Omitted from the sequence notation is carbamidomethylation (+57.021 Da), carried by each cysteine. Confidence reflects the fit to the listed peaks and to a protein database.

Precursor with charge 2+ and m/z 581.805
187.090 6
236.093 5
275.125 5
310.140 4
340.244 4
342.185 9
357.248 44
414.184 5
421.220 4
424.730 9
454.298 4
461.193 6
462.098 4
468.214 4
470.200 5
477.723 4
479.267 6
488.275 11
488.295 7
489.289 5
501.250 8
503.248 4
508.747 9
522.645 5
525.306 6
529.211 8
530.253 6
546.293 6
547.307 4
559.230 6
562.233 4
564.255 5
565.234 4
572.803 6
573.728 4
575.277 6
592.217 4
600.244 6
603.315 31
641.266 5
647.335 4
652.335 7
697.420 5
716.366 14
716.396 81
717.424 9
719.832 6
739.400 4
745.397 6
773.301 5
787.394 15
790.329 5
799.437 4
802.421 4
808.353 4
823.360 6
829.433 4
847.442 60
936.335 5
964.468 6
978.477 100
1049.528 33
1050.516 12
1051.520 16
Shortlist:
1) IAMMLDMPLK (almost certain)
Calculated monoisotopic mass: 1161.5960 Da
Cleavages seen: 7 of 9
Species: Caulobacter vibrioides
Matched peaks: [(357.248, "y3"), (488.295, "y4"), (603.315, "y5"), (716.396, "y6"), (847.442, "y7"), (978.477, "y8"), (1049.528, "y9"), (829.433, "y7-H2O"), (572.803, "prec-H2O^2"), (342.185, "int. MPL")]

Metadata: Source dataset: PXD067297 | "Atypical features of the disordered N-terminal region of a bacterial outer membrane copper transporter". Material from Caulobacter vibrioides NA1000 was analysed. Experimental condition: strain: NA1000; medium: PYE. Protease: trypsin. Mass spectrometer: timsTOF Pro.